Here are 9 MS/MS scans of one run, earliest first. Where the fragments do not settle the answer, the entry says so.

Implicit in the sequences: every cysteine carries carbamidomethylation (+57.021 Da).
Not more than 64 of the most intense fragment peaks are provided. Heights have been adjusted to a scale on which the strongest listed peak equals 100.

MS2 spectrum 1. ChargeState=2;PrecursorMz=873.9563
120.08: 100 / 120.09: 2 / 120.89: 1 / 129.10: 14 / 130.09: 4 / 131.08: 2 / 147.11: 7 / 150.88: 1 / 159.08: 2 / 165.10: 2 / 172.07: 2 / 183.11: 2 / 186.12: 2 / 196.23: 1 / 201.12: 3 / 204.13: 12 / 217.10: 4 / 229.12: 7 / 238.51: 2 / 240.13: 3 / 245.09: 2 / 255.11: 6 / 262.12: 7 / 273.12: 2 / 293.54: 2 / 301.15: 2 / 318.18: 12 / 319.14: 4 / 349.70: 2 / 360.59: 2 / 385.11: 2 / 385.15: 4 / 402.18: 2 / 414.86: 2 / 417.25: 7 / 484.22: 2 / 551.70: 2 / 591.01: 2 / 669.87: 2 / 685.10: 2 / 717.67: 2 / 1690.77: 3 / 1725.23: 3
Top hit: FNGTVEVEAGNLVVNGK
Reliability: very likely, 90%
Runners-up: none
Explained peaks: 120.08 = immonium F, 129.10 = y1-H2O, 130.09 = y1-NH3, 131.08 = int GT-CO, 147.11 = y1, 159.08 = int GT, 172.07 = int NG, 183.11 = int TV-H2O, 186.12 = y2-H2O, 201.12 = int TV, 204.13 = y2, 229.12 = int VE, 245.09 = b2-NH3, 255.11 = int NGT-H2O, 262.12 = b2, 273.12 = int NGT, 301.15 = y3-NH3, 318.18 = y3, 319.14 = b3, 402.18 = b4-H2O, 417.25 = y4

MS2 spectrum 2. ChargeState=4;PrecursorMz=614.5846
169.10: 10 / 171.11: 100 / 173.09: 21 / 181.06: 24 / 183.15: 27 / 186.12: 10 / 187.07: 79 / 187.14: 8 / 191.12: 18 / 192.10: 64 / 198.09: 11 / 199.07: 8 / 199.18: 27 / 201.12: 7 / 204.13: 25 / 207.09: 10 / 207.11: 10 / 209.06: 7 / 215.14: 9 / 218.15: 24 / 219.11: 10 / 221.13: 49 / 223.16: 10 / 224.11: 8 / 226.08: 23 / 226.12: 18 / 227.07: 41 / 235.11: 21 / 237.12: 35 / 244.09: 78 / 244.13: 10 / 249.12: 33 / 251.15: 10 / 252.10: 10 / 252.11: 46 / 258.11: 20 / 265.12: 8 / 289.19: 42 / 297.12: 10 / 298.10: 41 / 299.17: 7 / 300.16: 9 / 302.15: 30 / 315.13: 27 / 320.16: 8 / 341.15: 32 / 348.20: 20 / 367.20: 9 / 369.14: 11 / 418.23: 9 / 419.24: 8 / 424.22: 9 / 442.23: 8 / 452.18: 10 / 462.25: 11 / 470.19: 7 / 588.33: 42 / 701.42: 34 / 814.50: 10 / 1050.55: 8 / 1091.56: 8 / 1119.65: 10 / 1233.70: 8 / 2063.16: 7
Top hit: GIQDAATFAPLHNPAHIIGIEAAK
Reliability: very likely, 90%
Runners-up: none
Explained peaks: 171.11 = b2, 201.12 = y2-NH3, 218.15 = y2, 226.12 = int AAT-H2O, 244.13 = int AAT, 258.11 = int DAA, 289.19 = y3, 299.17 = b3, 300.16 = int GIE, 302.15 = int ATF-H2O, 315.13 = int QDA, 320.16 = int ATF, 348.20 = int PLH, 418.23 = y4, 419.24 = int APLH, 462.25 = int PLHN, 588.33 = y6, 701.42 = y7, 814.50 = y8, 1119.65 = y11, 1233.70 = y12

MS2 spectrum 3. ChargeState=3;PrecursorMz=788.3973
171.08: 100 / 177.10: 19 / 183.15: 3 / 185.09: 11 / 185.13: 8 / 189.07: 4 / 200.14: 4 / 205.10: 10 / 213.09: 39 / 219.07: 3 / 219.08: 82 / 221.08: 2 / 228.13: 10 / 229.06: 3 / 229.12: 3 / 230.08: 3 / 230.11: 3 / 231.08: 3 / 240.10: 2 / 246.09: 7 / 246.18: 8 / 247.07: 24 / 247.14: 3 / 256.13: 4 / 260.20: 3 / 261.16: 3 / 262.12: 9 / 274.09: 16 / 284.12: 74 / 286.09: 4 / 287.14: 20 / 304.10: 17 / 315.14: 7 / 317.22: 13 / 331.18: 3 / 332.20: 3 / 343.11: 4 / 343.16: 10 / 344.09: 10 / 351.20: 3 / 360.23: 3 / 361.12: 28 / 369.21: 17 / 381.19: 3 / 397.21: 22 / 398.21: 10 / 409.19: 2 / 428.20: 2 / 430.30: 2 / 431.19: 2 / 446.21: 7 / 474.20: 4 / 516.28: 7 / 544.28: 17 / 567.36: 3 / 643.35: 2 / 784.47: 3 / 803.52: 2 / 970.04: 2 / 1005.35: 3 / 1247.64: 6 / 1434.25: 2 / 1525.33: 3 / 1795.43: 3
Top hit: DMGGLPDALFVIDADHEHIAVK
Reliability: very likely, 90%
Runners-up: none
Explained peaks: 219.08 = a2, 228.13 = int GGL, 229.06 = b2-H2O, 246.09 = int MGG, 246.18 = y2, 247.07 = b2, 284.12 = int PDA, 286.09 = b3-H2O, 304.10 = b3, 317.22 = y3, 332.20 = int ALF, 343.11 = b4-H2O, 360.23 = int LFV, 361.12 = b4, 397.21 = int LPDA, 430.30 = y4, 446.21 = a5, 474.20 = b5, 544.28 = int PDALF, 567.36 = y5, 643.35 = int PDALFV, 1247.64 = y11

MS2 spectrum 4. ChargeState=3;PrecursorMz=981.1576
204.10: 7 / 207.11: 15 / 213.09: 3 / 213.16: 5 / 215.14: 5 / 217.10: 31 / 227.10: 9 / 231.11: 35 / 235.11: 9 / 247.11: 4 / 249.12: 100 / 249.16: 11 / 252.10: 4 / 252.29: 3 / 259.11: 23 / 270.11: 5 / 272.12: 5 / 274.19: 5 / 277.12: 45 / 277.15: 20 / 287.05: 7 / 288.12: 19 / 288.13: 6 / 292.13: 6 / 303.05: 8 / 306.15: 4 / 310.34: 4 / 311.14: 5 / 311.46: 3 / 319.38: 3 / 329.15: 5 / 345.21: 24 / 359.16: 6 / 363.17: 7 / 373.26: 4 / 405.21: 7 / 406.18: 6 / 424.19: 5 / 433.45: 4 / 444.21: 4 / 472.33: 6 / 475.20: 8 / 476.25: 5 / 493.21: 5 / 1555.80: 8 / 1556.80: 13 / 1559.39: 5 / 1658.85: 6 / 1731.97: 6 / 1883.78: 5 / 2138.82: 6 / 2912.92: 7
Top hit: EFFSAEAQYLVTPELDDKEQEVVVR
Reliability: very likely, 90%
Runners-up: none
Explained peaks: 249.12 = a2, 259.11 = b2-H2O, 270.11 = int SAE-H2O, 272.12 = int AEA, 274.19 = y2, 277.12 = b2, 288.12 = int SAE, 288.13 = int FSA-H2O, 306.15 = int FSA, 311.14 = int EAQ-H2O, 329.15 = int EAQ, 359.16 = int DDK, 363.17 = int AQY, 373.26 = y3, 405.21 = int QYL, 406.18 = b3-H2O, 424.19 = b3, 472.33 = y4, 476.25 = int AQYL, 493.21 = b4-H2O, 1555.80 = y13, 1556.80 = y13 M+1

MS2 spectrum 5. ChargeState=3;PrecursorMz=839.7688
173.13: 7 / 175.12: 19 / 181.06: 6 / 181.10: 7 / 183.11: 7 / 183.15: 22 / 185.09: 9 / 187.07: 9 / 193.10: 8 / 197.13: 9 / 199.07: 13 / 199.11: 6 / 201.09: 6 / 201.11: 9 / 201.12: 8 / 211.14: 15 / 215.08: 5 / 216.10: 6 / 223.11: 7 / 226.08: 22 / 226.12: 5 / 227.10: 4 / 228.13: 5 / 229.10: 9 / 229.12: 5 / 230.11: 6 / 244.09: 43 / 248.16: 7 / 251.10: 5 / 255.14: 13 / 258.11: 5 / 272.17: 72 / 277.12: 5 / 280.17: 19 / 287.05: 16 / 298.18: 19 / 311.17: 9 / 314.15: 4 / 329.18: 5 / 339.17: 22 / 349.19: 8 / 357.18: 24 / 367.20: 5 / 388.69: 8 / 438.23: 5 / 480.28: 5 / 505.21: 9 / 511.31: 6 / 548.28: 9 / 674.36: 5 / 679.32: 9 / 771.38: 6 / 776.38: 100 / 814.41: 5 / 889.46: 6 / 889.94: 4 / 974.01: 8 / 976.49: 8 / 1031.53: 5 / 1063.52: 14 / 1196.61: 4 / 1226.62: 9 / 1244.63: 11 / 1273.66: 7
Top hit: ENLVDSRPVFSPLSSLPMFEPR
Reliability: near certain, 99%
Runners-up: none
Explained peaks: 173.13 = int LS-CO, 175.12 = y1, 183.11 = int LS-H2O, 183.15 = int PL-CO, 185.09 = int SP, 197.13 = int PV, 199.11 = int EP-CO, 201.11 = int PM-CO, 201.12 = int LS, 211.14 = int PL, 216.10 = a2, 226.08 = b2-H2O, 227.10 = int EP, 228.13 = int NL, 229.10 = int PM, 244.09 = b2, 255.14 = y2-NH3, 272.17 = y2, 277.12 = int FE, 280.17 = int SPL-H2O, 298.18 = int SPL, 329.18 = a3, 339.17 = b3-H2O, 357.18 = b3, 388.69 = y6^2+, 438.23 = b4-H2O, 505.21 = int PMFE, 548.28 = y4, 679.32 = y5, 776.38 = y6, 814.41 = b7, 889.46 = y7, 974.01 = y17^2+, 976.49 = y8, 1031.53 = y18^2+, 1063.52 = y9, 1226.62 = b11-H2O, 1244.63 = b11, 1273.66 = y11

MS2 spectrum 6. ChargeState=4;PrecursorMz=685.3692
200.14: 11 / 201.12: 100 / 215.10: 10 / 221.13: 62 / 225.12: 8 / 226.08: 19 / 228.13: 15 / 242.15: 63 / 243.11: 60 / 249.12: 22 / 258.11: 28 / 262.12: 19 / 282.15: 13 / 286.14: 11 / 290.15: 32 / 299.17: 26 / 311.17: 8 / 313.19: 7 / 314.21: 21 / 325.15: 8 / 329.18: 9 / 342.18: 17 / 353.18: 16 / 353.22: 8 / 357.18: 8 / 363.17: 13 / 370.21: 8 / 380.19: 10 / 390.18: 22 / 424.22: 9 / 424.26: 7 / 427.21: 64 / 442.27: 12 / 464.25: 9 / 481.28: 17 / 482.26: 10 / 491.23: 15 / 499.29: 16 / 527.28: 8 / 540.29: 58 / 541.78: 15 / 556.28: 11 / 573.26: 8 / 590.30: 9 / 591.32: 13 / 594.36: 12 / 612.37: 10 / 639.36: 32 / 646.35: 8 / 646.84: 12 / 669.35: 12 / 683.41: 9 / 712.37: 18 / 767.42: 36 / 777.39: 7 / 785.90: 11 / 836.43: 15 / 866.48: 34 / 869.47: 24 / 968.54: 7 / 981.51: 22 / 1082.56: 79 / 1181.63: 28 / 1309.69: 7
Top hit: SILQGLAADVVTFNQVTDVQVLHDR
Reliability: near certain, 99%
Runners-up: none
Explained peaks: 200.14 = int QV-CO, 201.12 = b2, 215.10 = int DV, 221.13 = int TF-CO, 228.13 = int QV, 242.15 = int LQ, 243.11 = int NQ, 249.12 = int TF, 258.11 = int AAD, 262.12 = int FN, 286.14 = int ADV, 290.15 = y2, 299.17 = int LQG, 311.17 = int QVT-H2O, 313.19 = int GLAA, 314.21 = b3, 329.18 = int QVT, 342.18 = int NQV, 357.18 = int AADV, 363.17 = int TFN, 370.21 = int QGLA, 390.18 = int FNQ, 424.26 = b4-H2O, 427.21 = y3, 442.27 = b4, 481.28 = b5-H2O, 482.26 = b5-NH3, 491.23 = int TFNQ, 499.29 = b5, 540.29 = y4, 541.78 = y9^2+, 591.32 = y10^2+, 594.36 = b6-H2O, 612.37 = b6, 639.36 = y5, 646.35 = y11-H2O^2+, 646.84 = y11-NH3^2+, 683.41 = b7, 712.37 = y12^2+, 767.42 = y6, 777.39 = y13-NH3^2+, 785.90 = y13^2+, 836.43 = y14^2+, 866.48 = y7, 869.47 = b9, 968.54 = b10, 981.51 = y8, 1082.56 = y9, 1181.63 = y10, 1309.69 = y11

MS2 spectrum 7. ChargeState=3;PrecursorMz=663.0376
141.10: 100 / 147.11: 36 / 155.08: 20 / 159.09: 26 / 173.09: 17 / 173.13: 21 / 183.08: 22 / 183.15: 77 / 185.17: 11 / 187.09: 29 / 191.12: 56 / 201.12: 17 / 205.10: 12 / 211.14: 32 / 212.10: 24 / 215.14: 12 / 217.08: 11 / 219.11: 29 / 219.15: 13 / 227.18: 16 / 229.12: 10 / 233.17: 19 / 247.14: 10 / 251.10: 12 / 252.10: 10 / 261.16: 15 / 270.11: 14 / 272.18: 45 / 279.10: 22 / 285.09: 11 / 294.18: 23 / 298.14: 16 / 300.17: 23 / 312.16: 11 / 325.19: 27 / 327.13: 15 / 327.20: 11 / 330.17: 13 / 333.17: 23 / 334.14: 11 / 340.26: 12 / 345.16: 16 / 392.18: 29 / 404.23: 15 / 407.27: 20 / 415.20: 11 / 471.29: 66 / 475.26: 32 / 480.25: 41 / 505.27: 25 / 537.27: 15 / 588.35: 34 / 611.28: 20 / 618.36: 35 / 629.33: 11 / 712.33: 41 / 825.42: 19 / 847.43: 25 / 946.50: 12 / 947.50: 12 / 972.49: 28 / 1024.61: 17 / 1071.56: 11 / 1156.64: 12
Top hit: AFLDTVLAPIVNDFPNLK
Reliability: very likely, 90%
Runners-up: none
Explained peaks: 147.11 = y1, 191.12 = a2, 219.11 = b2, 471.29 = y4, 618.36 = y5, 629.33 = b6-H2O, 847.43 = y7, 946.50 = y8, 947.50 = y8 M+1, 1156.64 = y10

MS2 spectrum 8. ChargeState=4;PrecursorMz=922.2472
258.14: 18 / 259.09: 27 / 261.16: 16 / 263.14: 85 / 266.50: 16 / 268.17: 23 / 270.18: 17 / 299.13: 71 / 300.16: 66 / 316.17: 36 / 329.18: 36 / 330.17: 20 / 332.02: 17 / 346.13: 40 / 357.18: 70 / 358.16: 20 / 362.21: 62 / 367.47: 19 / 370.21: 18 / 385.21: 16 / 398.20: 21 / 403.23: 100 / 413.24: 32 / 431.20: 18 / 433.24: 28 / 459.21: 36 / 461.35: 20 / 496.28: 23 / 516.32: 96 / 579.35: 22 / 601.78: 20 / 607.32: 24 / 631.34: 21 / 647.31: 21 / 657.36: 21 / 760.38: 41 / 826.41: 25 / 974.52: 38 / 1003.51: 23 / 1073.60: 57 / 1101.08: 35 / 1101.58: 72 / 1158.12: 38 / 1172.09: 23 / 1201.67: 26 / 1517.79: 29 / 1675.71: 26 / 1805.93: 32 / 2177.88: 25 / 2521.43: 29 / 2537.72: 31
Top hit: AMLQDIATLTGGTVISEEIGLELEKVTLEDLGQAK
Reliability: very likely, 90%
Runners-up: none
Explained peaks: 258.14 = int GTV, 300.16 = int DIA, 316.17 = b3, 329.18 = y3-NH3, 330.17 = int ISE, 346.13 = int SEE, 357.18 = int LQD, 370.21 = int LGQA, 403.23 = y4, 413.24 = int EIGL, 459.21 = int ISEE, 516.32 = y5, 631.34 = y6, 657.36 = y12-NH3^2+, 760.38 = y7, 826.41 = b8-H2O, 974.52 = y9, 1073.60 = y10, 1101.08 = y20^2+, 1101.58 = y20^2+ M+1, 1201.67 = y11

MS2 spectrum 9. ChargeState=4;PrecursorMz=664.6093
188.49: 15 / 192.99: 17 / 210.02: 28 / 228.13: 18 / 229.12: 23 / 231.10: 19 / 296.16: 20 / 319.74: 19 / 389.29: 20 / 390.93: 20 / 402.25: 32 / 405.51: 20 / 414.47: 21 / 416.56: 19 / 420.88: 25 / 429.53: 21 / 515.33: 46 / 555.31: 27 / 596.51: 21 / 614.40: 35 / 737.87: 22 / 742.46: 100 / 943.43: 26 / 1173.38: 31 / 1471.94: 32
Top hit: ADIAALGDDALAALFNEELGAVIQVR
Reliability: toss-up, 60%
Runners-up: none
Explained peaks: 228.13 = int GAV, 402.25 = y3, 515.33 = y4, 555.31 = b6, 614.40 = y5, 742.46 = y7

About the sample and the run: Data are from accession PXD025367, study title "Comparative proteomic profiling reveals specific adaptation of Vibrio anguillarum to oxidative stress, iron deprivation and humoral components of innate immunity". Taxonomy: Vibrio anguillarum. enzyme=trypsin. Setup: Q Exactive, HCD.